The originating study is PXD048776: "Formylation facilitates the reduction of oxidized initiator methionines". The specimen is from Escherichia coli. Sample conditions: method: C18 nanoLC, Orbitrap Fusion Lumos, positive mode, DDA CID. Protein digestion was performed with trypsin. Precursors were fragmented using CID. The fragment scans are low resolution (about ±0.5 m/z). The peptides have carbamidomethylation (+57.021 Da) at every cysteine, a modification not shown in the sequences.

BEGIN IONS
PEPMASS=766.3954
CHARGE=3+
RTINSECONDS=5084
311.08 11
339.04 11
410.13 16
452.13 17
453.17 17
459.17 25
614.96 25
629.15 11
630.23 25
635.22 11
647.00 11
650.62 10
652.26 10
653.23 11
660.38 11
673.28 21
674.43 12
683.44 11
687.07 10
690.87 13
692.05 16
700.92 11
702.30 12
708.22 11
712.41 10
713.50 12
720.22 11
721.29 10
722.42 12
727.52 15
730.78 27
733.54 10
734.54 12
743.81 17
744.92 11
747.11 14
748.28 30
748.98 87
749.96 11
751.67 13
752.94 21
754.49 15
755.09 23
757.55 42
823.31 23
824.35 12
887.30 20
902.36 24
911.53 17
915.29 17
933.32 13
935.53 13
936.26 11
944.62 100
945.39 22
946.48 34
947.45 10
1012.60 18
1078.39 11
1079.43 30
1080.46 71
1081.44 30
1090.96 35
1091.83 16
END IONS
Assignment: (-17.03)-QQAVNQTATSDALANQLTALQK (almost certain, 99%)
PTMs: cyclisation to pyroglutamate on the N-terminus
Elemental formula: C96H161N29O36
Calculated monoisotopic mass: 2296.1659 Da
Precursor mass error: -0.7 ppm
Explained intensity: 31%
Bonds covered: 9 of 21
Taxon: Escherichia coli
Observed mass: 2296.164 Da
Peak labels: 459.17 y4; 673.28 y6; 915.29 y8; 687.07 y13^2; 823.31 y16^2; 887.30 y17^2; 944.62 y18^2; 311.08 b3; 410.13 b4; 652.26 b6; 692.05 b14^2; 748.98 b15^2; 946.48 b19-H2O^2